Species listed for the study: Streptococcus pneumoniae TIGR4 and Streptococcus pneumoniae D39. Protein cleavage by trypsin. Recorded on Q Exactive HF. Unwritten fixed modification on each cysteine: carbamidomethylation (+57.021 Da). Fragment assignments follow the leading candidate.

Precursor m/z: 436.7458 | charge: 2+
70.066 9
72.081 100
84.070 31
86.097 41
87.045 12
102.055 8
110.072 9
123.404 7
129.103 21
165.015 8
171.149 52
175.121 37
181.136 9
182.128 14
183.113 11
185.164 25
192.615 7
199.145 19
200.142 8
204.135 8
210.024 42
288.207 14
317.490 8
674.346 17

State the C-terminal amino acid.
Arginine, i.e. R.

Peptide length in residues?
It contains 7 residues.

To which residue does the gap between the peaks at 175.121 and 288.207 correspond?
The gap equals 113.086 and corresponds to leucine or isoleucine (L/I), which has a residue mass of 113.084.

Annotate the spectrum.
175.12 = y1 +R, 288.21 = y2 +I, 674.35 = y5 +EQE, 199.15 = b2 +VV, 181.14 = b2-H2O, 171.15 = a2, 72.08 = immonium V, 86.10 = immonium L/I, 102.06 = immonium E

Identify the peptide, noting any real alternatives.
VVEQEIR, probable

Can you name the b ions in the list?
b2.

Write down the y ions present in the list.
y1, y2 and y5.